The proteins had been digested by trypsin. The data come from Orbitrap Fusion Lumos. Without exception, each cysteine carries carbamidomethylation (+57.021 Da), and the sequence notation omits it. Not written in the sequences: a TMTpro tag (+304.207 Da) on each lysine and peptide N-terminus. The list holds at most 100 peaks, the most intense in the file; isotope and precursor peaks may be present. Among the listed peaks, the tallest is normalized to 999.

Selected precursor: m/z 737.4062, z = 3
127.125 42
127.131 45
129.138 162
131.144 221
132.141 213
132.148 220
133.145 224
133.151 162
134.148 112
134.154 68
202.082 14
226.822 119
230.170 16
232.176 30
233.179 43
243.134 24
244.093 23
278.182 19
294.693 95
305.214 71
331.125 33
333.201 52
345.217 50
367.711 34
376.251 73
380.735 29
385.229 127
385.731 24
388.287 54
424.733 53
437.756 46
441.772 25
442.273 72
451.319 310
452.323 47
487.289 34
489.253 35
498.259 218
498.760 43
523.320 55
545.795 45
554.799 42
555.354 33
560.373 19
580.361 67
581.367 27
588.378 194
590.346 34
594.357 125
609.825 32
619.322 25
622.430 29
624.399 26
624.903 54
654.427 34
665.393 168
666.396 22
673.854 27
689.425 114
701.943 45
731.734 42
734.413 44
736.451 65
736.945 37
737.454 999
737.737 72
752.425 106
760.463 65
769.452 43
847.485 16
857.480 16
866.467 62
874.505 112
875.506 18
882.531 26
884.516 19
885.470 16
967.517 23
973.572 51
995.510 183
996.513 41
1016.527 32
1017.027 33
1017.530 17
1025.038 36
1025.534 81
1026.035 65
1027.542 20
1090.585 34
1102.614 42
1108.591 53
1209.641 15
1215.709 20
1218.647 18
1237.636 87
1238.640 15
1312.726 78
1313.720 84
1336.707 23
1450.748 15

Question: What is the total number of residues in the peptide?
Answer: 15 residues.

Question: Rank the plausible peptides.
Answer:
1. AFAASNELEVNATHK 0.99

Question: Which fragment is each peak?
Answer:
ion	m/z
y1	451.32
y2	588.38
y2++	294.69
y3	689.43
y3++	345.22
y4	760.46
y4++	380.74
y5	874.51
y5++	437.76
y6	973.57
y6++	487.29
y7	1102.61
y8	1215.71
b1	376.25
b2	523.32
b3	594.36
b4	665.39
b5	752.43
b6	866.47
b7	995.51
b8	1108.59
b9	1237.64
b10	1336.71
b11	1450.75
y5-NH3	857.48
b5-H2O	734.41
b8-H2O	1090.59
a7	967.52
a9	1209.64
p-NH3+++	731.73
internal SN	202.08
internal EL	243.13
internal NE	244.09
internal SNE	331.13
whole tag	305.21
reporter ion	127.13
reporter ion	127.13
reporter ion	129.14
reporter ion	131.14
reporter ion	132.14
reporter ion	132.15
reporter ion	133.15
reporter ion	133.15
reporter ion	134.15
reporter ion	134.15
y1 iso1	452.32
b4 iso1	666.40
y5 iso1	875.51
b7 iso1	996.51
b9 iso1	1238.64

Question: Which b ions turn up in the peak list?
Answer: b1, b2, b3, b4, b5, b6, b7, b8, b9, b10 and b11.

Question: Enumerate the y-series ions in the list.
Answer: y1, y2, y3, y4, y5, y6, y7 and y8.